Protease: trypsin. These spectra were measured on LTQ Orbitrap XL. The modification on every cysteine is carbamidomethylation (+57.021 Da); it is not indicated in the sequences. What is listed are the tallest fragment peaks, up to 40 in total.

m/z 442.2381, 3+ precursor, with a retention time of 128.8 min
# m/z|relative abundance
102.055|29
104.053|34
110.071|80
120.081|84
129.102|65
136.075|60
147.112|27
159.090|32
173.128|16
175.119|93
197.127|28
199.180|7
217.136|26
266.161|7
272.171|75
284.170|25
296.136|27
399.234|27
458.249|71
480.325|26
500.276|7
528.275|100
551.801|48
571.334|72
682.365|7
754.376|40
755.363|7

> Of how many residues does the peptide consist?
Residues: 10.

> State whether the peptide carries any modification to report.
None.

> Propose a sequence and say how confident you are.
RLEEPELWPR (confidence 99%)

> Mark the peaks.
175.119 -> y1; 272.171 -> y2; 458.249 -> y3; 571.334 -> y4; 399.234 -> b3; 528.275 -> b4; 754.376 -> b6; 682.365 -> y5-H2O; 102.055 -> E immonium; 159.090 -> W immonium

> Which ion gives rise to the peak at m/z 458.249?
m/z 458.249 is due to y3, that is, the last 3 residues (WPR), charge 1+.

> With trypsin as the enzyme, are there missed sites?
1 in total, after R1.